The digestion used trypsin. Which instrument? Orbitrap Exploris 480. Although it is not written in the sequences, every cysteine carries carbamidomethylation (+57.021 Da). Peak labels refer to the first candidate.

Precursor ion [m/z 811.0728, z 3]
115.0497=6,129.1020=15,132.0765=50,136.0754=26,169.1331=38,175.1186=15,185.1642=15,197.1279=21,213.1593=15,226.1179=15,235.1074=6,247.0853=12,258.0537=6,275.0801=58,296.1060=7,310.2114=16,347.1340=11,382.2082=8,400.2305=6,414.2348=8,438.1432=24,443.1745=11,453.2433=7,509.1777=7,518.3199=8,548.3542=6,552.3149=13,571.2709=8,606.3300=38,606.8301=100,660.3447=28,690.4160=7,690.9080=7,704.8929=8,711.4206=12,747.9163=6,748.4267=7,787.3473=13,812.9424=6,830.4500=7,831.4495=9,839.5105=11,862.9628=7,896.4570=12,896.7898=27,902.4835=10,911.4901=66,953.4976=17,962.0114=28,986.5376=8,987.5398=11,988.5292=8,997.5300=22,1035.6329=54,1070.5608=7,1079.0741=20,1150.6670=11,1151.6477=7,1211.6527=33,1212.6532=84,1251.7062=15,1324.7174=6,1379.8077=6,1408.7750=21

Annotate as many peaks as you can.
175.1186 → y1
548.3542 → y4
711.4206 → y5
839.5105 → y6
1035.6329 → y8
518.3199 → y8^2
1150.6670 → y9
1251.7062 → y10
1379.8077 → y11
747.9163 → y12^2
862.9628 → y14^2
911.4901 → y15^2
962.0114 → y16^2
997.5300 → y17^2
275.0801 → b2
438.1432 → b3
509.1777 → b4
902.4835 → y15-18^2
953.4976 → y16-17^2
988.5292 → y17-18^2
258.0537 → b2-17
247.0853 → a2
443.1745 → int(PTED)
552.3149 → int(KYFI)
571.2709 → int(PTEDK)
136.0754 → imm. Y

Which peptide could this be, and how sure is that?
NCYATPTEDKTDPVKYFIIR
P(correct): 0.99

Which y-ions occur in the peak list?
y1, y4, y5, y6, y8, y9, y10, y11, y12, y14, y15, y16 and y17.

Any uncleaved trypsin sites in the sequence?
The enzyme failed to cut after K10 and K15, giving a count of 2.

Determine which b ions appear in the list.
b2, b3 and b4.

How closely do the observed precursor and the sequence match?
Compared with the calculated m/z (811.0703), the error amounts to +3.1 ppm.